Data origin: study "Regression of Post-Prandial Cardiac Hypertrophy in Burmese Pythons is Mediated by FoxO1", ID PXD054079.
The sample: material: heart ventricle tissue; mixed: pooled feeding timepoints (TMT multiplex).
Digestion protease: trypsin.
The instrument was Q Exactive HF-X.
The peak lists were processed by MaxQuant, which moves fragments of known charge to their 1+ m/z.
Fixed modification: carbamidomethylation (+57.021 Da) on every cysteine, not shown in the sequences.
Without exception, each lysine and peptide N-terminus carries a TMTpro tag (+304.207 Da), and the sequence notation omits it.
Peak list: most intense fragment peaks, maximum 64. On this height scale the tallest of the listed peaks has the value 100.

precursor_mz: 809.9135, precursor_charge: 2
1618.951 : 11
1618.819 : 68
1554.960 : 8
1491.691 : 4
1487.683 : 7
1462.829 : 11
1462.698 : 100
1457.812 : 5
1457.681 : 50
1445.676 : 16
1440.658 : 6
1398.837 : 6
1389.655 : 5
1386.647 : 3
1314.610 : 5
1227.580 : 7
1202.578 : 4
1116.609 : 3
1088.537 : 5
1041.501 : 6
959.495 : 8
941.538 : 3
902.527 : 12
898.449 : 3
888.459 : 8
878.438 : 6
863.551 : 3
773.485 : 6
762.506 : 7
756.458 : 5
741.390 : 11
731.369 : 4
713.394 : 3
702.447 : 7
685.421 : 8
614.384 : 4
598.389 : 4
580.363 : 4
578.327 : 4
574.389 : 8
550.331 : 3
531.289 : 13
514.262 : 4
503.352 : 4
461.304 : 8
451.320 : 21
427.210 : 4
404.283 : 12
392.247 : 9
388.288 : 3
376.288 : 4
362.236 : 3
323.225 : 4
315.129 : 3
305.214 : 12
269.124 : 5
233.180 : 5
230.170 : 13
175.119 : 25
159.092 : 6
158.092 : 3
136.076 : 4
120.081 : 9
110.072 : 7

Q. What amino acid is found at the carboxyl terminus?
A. That is arginine (R).

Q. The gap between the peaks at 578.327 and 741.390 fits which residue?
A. The spacing of 163.063 matches tyrosine (Y), whose residue mass is 163.063.

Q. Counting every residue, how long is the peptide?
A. Residues: 10.

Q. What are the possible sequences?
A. SWYFAENLER
Match probability: 99%

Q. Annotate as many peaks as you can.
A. 120.081 is imm(F) | 136.076 is imm(Y) | 158.092 is y1-17 | 159.092 is imm(W) | 175.119 is y1 | 305.214 is cleaved tag | 315.129 is internal AEN | 392.247 is b1 | 514.262 is y4-17 | 531.289 is y4 | 550.331 is a2 | 578.327 is b2 | 713.394 is a3 | 731.369 is y6 | 741.390 is b3 | 878.438 is y7 | 888.459 is b4 | 959.495 is b5 | 1041.501 is y8 | 1088.537 is b6 | 1202.578 is b7 | 1227.580 is y9 | 1618.819 is parent

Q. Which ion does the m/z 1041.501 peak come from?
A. The peak at m/z 1041.501 belongs to y8, i.e. the last 8 residues (YFAENLER), charge 1+.

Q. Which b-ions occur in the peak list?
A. b1, b2, b3, b4, b5, b6 and b7.

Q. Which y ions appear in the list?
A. y1, y4, y6, y7, y8 and y9.